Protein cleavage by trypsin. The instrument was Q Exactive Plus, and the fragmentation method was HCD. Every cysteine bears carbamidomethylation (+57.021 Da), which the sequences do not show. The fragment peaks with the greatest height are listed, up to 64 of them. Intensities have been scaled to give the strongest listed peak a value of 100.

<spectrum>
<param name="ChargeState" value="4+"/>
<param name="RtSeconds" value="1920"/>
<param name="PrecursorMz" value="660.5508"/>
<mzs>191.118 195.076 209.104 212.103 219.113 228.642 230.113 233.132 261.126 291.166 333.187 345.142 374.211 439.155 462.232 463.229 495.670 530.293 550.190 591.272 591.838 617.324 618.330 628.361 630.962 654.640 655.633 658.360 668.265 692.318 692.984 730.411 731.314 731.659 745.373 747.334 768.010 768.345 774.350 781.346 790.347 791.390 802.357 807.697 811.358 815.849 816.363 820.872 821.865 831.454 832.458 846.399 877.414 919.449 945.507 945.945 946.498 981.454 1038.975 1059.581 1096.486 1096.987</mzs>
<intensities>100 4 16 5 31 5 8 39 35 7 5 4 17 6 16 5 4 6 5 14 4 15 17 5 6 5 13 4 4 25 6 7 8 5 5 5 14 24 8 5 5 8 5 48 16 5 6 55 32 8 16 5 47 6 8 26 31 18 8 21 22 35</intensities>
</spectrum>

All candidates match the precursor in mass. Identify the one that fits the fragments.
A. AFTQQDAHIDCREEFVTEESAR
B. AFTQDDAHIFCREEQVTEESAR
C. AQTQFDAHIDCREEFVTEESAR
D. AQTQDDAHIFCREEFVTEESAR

B: AFTQDDAHIFCREEQVTEESAR. How many b and y ions match? 9 for A, 19 for B, 5 for C and 5 for D.

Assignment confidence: 99%
Peak assignments:
191.12 a2
209.10 int(AH)
212.10 int(TQ-18)
219.11 b2
230.11 int(TQ)
333.19 y3
345.14 int(TQD)
439.16 int(DDAH)
462.23 y4
591.27 y5
630.96 y15^3+
654.64 y16^3+
692.32 y6
692.98 y17^3+
731.31 y18^3+
747.33 y12^2+
774.35 y7-17
791.39 y7
807.70 y20^3+
820.87 y13^2+
877.41 y14^2+
919.45 y8
945.95 y15^2+
981.45 y16^2+
1038.98 y17^2+
1096.49 y18^2+
1096.99 y18^2+ iso1